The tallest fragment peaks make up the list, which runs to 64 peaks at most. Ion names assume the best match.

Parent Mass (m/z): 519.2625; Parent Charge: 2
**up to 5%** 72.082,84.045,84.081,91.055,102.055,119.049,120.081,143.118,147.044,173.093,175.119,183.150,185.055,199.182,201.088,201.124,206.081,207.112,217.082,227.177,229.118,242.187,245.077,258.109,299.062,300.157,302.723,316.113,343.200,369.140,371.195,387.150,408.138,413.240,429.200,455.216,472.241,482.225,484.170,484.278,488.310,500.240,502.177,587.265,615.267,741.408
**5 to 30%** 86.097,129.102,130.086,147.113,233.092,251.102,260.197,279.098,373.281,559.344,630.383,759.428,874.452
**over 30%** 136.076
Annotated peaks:
84.045,imm. E-H2O
84.081,imm. K-NH3
86.097,imm. L/I
102.055,imm. E
129.102,y1-H2O
130.086,y1-NH3
136.076,imm. Y
147.113,y1
173.093,EA-CO internal
199.182,LL-CO internal
201.088,EA internal
201.124,DL-CO internal
217.082,DE-CO internal
227.177,LL internal
229.118,DL internal
242.187,y2-H2O
245.077,DE internal
251.102,a2
258.109,AAD internal
260.197,y2
279.098,b2
300.157,ADL internal
316.113,DEA internal
371.195,AADL internal
373.281,y3
387.150,DEAA internal
408.138,b3
413.240,ADLL internal
488.310,y4
559.344,y5
630.383,y6
741.408,y7-H2O
759.428,y7
874.452,y8
Possible identities:
- YDEAADLLK, secure, 99%
Elemental formula: C46H72N10O17
Backbone bonds with an ion: 8 of 8
From protein: Protein disulfide-isomerase 1 (pdi-1, Q17967)
Protein positions: 62-70
Neutral mass: 1036.510 Da

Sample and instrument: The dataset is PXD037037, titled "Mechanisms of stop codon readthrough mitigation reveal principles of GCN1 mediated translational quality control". Species in the dataset: Caenorhabditis elegans and Homo sapiens. Cleaved with trypsin. Mass spectrometer Q Exactive HF, fragmentation HCD.